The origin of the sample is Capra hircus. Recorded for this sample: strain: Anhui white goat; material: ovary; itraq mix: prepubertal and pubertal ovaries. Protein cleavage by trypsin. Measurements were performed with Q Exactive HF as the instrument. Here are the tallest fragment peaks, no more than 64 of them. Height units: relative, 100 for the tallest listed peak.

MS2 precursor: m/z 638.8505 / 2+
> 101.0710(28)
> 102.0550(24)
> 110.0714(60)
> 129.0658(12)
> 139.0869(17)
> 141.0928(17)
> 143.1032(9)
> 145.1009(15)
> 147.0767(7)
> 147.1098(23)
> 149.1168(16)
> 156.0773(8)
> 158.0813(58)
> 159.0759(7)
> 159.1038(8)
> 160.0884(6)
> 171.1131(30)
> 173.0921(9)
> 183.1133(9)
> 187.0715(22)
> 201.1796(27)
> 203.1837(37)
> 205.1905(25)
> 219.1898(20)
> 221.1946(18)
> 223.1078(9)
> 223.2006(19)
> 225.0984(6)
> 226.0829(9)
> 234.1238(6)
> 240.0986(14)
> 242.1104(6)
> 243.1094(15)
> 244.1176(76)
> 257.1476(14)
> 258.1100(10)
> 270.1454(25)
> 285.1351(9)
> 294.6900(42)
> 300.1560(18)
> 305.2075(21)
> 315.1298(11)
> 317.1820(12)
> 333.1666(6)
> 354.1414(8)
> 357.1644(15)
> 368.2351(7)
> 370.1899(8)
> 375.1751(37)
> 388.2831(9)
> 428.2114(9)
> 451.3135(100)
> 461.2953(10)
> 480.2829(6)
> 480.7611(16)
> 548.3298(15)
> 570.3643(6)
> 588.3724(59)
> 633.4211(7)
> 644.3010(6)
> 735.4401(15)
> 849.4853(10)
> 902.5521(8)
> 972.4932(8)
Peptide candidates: {"LGEQNFHK[+304.2054]": "99%"}
Theoretical neutral mass: 1275.6878 Da
Precursor mass error: -1.1 ppm
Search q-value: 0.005
Species: Capra hircus
Order taken from the database: L1-G2
Matched peaks: 101.0710: imm Q, 102.0550: imm E, 110.0714: imm H, 171.1131: b2, 300.1560: b3, 315.1298: int. GEQ, 428.2114: b4, 451.3135: y1, 480.7611: y5-NH3++, 570.3643: y2-H2O, 588.3724: y2, 735.4401: y3, 849.4853: y4